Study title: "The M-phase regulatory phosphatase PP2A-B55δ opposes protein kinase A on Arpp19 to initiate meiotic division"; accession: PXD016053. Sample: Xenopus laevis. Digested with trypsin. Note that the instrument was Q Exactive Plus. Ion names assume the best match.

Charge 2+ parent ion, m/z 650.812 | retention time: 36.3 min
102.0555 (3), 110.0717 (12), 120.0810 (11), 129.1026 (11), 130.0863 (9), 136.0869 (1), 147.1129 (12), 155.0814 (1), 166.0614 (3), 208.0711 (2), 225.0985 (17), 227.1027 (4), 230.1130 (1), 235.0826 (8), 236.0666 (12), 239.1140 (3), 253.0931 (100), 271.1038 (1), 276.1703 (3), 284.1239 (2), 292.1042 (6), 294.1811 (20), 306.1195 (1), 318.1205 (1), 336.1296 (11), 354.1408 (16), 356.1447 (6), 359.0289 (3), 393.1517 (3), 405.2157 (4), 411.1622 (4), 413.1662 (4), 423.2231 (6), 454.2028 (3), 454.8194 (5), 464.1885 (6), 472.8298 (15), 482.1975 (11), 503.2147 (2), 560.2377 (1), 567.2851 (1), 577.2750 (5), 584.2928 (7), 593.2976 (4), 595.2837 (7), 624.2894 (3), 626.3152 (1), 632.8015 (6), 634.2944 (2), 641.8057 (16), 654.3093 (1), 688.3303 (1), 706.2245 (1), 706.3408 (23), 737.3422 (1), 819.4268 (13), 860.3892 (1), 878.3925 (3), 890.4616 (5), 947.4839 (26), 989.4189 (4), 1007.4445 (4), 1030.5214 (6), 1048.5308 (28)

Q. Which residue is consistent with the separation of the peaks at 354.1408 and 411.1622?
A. The residue mass of glycine (G) is 57.0215, which matches the gap of 57.0214.

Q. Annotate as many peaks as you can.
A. 102.0555 imm E, 110.0717 imm H, 120.0810 imm F, 129.1026 y1-H2O, 130.0863 y1-NH3, 147.1129 y1, 155.0814 int(GP), 225.0985 a2, 227.1027 int(PE), 230.1130 int(TGA), 235.0826 b2-H2O, 239.1140 int(HT), 253.0931 b2, 276.1703 y2-H2O, 284.1239 int(GPE), 294.1811 y2, 336.1296 b3-H2O, 354.1408 b3, 356.1447 int(PEE), 393.1517 b4-H2O, 405.2157 y3-H2O, 411.1622 b4, 413.1662 int(GPEE), 423.2231 y3, 454.2028 a5, 464.1885 b5-H2O, 482.1975 b5, 503.2147 int(PEEF), 567.2851 a6, 577.2750 b6-H2O, 584.2928 y11-H2O(2+), 593.2976 y11(2+), 595.2837 b6, 634.2944 b7-H2O, 641.8057 parent-H2O(2+), 688.3303 y6-H2O, 706.3408 y6, 819.4268 y7, 860.3892 b9-H2O, 878.3925 b9, 890.4616 y8, 947.4839 y9, 1007.4445 b10, 1030.5214 y10-H2O, 1048.5308 y10

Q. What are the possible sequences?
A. DHTGALGPEEFK [near certain, 99%]

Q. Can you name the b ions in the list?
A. b2, b3, b4, b5, b6, b9 and b10.

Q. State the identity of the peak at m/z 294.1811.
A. m/z 294.1811 represents y2, namely the last 2 residues (FK), charge 1+.

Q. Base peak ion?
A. m/z 253.0931 is b2: the first 2 residues (DH), charge 1+.